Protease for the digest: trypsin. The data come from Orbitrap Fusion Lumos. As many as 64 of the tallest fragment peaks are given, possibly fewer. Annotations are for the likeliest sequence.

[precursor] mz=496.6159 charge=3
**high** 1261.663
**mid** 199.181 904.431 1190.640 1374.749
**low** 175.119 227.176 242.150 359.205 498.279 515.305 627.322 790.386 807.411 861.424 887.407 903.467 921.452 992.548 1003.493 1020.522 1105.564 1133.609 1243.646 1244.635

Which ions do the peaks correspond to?
175.119  y1
359.205  y3
515.305  y4
807.411  y6
921.452  y7
1020.522  y8
1133.609  y9
1261.663  y11
1374.749  y12
227.176  b2
498.279  y4-NH3
627.322  y5-NH3
790.386  y6-NH3
904.431  y7-NH3
1003.493  y8-NH3
1243.646  y11-H2O
1244.635  y11-NH3
199.181  a2
242.150  internal-IAG

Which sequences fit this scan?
{"IIAGIVNYERPSR": "99%"}

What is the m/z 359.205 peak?
Identity of m/z 359.205: y3 - the last 3 residues (PSR), charge 1+.

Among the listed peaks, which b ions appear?
b2.